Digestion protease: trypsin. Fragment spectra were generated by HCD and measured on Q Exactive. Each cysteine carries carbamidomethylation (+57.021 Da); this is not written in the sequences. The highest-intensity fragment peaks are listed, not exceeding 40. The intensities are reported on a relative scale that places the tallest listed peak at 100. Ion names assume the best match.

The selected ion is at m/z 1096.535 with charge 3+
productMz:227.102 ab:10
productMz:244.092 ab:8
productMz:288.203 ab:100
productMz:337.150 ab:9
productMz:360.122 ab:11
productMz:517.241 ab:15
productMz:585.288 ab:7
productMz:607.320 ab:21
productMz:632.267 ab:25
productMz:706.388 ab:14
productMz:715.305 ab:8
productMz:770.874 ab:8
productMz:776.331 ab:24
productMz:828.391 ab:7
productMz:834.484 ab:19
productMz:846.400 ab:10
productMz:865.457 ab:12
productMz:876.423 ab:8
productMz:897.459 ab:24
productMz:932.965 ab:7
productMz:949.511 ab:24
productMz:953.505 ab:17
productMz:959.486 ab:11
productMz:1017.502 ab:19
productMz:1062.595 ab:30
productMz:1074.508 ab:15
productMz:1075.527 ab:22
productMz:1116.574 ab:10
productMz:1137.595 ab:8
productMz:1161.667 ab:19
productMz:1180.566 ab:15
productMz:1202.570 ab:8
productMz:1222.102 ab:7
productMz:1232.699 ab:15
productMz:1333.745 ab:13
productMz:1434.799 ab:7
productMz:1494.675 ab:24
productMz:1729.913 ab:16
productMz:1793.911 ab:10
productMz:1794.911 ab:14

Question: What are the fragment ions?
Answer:
y(2)+	288.20
y(5)+	607.32
y(6)+	706.39
y(7)+	834.48
y(8)+	949.51
y(9)+	1062.60
y(10)+	1161.67
y(11)+	1232.70
y(12)+	1333.75
y(13)+	1434.80
y(16)+	1793.91
y(16)++	897.46
b(4)+	517.24
b(5)+	632.27
b(7)+	846.40
b(8)+	959.49
b(9)+	1074.51
b(10)+	1202.57
b(12)+	1494.68
y(16)-CH4SO+	1729.91
y(16)-CH4SO++	865.46
b(3)-NH3+	337.15
b(6)-H2O+	715.31
b(7)-H2O+	828.39
int. EP	227.10
int. DQ	244.09
int. PDM(+15.99)	360.12
y(16)+ iso1	1794.91

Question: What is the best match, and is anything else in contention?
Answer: (-17.03)-QNKYDTLLDQYEPDM(+15.99)TTAVLDKVFGDLR - 0.99

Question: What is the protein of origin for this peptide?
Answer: Metal-dependent carboxypeptidase (ctaQ, B5Y9R3, Coprothermobacter proteolyticus), residues 144 to 171.

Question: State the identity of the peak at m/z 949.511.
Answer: For m/z 949.511, the assignment is y(8)+: the last 8 residues (DKVFGDLR), charge 1+.